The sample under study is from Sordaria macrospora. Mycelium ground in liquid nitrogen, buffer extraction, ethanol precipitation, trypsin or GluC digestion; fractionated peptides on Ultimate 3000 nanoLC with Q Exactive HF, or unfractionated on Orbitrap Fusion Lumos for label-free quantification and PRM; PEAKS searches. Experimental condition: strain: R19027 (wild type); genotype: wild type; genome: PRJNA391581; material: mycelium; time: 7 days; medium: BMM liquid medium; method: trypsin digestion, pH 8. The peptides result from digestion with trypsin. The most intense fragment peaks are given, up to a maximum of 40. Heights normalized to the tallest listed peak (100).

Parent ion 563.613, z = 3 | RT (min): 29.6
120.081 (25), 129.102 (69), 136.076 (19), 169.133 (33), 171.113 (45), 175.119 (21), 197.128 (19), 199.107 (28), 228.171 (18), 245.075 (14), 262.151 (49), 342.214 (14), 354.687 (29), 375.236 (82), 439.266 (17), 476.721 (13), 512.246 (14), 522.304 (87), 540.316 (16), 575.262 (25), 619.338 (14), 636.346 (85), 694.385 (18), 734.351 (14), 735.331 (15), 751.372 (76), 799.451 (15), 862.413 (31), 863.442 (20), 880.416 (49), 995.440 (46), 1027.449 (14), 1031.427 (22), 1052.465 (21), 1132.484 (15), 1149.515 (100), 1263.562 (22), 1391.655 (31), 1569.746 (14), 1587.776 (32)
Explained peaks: 1149.52 [y10] | 522.30 [y4] | 636.35 [y5] | 375.24 [y3] | 751.37 [y6] | 880.42 [y7] | 262.15 [y2] | 995.44 [y8] | 171.11 [a2] | 169.13 [internal PV-CO] | 1587.78 [y14] | 1391.66 [y12] | 862.41 [y7-H2O] | 199.11 [b2] | 120.08 [immonium F] | 575.26 [y10 2+] | 1263.56 [y11] | 1052.47 [y9] | 175.12 [y1] | 197.13 [internal PV] | 694.39 [b7] | 228.17 [internal VK] | 439.27 [internal PVKN] | 540.32 [b5] | 1132.48 [y10-NH3] | 734.35 [y6-NH3] | 342.21 [internal VKN] | 245.08 [internal DE]
Likeliest peptide: TPVKNPGDEDNFLSR (0.99)
Molecular formula: C72H113N21O26; Calculated monoisotopic mass: 1687.8166 Da; Intensity explained: 80%; Order not shown by the fragments: none